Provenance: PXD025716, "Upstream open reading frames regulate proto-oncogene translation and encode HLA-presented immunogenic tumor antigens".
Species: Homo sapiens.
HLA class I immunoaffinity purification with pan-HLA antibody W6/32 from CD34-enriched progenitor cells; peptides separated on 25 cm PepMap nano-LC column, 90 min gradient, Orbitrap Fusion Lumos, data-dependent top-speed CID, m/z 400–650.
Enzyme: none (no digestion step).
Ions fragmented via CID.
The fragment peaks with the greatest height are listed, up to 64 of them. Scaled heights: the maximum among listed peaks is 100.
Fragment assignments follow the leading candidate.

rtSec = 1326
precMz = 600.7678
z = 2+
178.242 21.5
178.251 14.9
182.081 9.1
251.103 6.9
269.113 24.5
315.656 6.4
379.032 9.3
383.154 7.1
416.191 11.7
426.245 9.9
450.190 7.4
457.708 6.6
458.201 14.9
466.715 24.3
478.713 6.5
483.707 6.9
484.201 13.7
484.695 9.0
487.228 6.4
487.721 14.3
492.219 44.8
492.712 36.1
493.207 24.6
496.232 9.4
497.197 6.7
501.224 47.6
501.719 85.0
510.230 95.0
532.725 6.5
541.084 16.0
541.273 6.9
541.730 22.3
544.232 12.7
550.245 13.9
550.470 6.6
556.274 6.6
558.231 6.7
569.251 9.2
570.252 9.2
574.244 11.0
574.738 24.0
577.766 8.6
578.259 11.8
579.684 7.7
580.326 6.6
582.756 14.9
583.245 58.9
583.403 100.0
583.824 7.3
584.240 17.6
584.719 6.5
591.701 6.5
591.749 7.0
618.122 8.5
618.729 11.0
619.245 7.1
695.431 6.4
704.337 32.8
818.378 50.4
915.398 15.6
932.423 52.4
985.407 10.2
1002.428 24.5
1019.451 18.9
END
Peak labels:
y1+	182.081
y2+	269.113
y3+	383.154
y4+	497.197
y8+	1002.428
y8++	501.719
y9++	550.245
b4+	426.245
b5+	541.273
b6+	704.337
b7+	818.378
b8+	932.423
b8++	466.715
b9+	1019.451
b9++	510.230
y2-H2O+	251.103
y8-NH3+	985.407
y8-H2O++	492.712
y8-NH3++	493.207
y9-NH3++	541.730
b8-NH3+	915.398
b8-H2O++	457.708
b8-NH3++	458.201
b9-H2O++	501.224
Match: TPARDYNNSY
Confidence: 99%
PTMs: none; Molecular formula: C51H73N15O19; Calculated monoisotopic mass: 1199.5207 Da; Share of listed intensity explained: 53%; Cleavages seen: 8 of 9; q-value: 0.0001; Protein: Ubiquitin carboxyl-terminal hydrolase 11 (USP11, P51784); Organism: Homo sapiens; Measured neutral mass: 1199.521 Da; Order taken from the database: A3-R4